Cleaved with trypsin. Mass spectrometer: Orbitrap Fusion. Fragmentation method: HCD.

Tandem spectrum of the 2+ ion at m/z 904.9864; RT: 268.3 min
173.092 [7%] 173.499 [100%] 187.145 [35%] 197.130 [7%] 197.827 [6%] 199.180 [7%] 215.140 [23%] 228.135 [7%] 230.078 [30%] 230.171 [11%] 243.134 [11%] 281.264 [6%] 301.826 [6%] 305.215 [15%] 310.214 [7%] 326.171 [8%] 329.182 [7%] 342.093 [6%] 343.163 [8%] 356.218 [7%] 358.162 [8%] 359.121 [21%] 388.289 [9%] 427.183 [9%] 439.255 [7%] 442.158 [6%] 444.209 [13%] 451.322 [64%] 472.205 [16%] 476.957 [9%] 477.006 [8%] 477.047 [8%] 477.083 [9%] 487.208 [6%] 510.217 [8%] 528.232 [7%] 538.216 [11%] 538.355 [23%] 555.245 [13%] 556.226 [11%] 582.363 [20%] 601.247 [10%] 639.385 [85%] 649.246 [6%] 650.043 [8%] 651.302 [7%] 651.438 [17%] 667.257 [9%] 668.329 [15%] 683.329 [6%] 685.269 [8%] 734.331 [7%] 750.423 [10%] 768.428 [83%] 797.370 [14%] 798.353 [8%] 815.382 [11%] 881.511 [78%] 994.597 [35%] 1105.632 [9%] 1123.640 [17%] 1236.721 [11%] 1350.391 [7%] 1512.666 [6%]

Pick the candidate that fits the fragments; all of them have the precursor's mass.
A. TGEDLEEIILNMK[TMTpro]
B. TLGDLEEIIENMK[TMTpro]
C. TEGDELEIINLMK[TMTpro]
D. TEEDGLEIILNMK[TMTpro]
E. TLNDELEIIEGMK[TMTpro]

Option E. Matching the b and y ions to the spectrum gives 2 for A, 3 for B, 3 for C, 3 for D and 12 for E.

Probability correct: 99%
Marked peaks:
- 639.385: y3
- 768.428: y4
- 881.511: y5
- 451.322: y1
- 994.597: y6
- 187.145: a2
- 230.078: ND internal
- 215.140: b2
- 359.121: NDE internal
- 582.363: y2
- 1123.640: y7
- 472.205: LNDE internal
- 305.215: cleaved tag
- 668.329: b6-H2O
- 797.370: b7-H2O
- 444.209: b4
- 555.245: b5-H2O
- 1236.721: y8
- 556.226: b5-NH3
- 815.382: b7
- 243.134: EL internal
- 750.423: y4-H2O
- 427.183: b4-NH3
- 1105.632: y7-H2O
- 358.162: DEL internal
- 798.353: b7-NH3
- 343.163: LND internal
- 329.182: b3
- 356.218: LEI internal
- 197.130: b2-H2O
- 228.135: LN internal
- 487.208: DELE internal